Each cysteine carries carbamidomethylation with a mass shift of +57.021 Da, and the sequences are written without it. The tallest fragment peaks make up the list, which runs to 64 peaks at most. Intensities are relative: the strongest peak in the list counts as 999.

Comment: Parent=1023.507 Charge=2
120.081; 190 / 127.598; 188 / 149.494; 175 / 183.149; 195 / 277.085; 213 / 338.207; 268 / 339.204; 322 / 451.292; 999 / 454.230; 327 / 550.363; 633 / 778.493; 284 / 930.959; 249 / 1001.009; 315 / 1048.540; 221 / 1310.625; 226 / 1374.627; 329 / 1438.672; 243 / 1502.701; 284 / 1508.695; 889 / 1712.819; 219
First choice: SVFPIQDFSGASM(+15.99)LEFVR [low]
Annotated peaks: y12 1374.627; y13 1502.701; y10-CH4SO 1048.540; y15 1712.819; imm(F) 120.081

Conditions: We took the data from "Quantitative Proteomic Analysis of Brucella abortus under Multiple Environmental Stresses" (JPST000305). The sample was sourced from Brucella abortus. Experimental condition: strain: 104-M; material: cells. Proteins were digested with trypsin. Which instrument? Q Exactive.